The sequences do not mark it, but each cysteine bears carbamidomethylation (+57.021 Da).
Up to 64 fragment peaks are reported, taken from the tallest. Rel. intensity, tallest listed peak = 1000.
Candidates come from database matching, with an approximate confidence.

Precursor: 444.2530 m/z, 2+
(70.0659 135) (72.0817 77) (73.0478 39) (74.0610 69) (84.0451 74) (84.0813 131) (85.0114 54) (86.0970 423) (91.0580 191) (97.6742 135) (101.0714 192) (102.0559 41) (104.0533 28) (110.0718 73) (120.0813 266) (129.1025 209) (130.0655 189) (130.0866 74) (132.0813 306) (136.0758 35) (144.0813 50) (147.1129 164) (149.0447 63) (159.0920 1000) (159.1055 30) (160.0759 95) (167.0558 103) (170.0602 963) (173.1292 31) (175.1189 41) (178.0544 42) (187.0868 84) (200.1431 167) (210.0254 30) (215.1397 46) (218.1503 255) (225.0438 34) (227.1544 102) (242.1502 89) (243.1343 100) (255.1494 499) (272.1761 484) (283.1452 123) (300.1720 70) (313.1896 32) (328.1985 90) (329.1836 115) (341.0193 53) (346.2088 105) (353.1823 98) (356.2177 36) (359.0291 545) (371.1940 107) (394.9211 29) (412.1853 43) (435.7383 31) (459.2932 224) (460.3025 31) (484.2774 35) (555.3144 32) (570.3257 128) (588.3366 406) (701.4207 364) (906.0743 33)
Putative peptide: WLELQAK
Chance of being right: 99%
Competing matches: none
Modified residues: none
Chemical formula: C42H66N10O11
Precursor mass error: +0.2 ppm
Intensity explained: 49%
Precursor neutral mass: 886.491 Da
Peak assignments:
- imm E-18, 84.0451
- imm K-17, 84.0813
- imm L/I, 86.0970
- imm Q, 101.0714
- imm E, 102.0559
- y1-18, 129.1025
- y1-17, 130.0866
- y1, 147.1129
- imm W, 159.0920
- y2, 218.1503
- a2, 272.1761
- b2, 300.1720
- internal-LQA, 313.1896
- y3-18, 328.1985
- y3-17, 329.1836
- y3, 346.2088
- internal-ELQ-18, 353.1823
- internal-LEL, 356.2177
- internal-ELQ, 371.1940
- precursor-17^2+, 435.7383
- y4, 459.2932
- internal-LELQ, 484.2774
- y5-18, 570.3257
- y5, 588.3366
- y6, 701.4207

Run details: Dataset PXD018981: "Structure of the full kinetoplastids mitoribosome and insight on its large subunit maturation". Species in the dataset: Leishmania tarentolae and Trypanosoma cruzi cruzi. The proteins had been digested by trypsin. Precursors were fragmented using HCD; instrument: Q Exactive.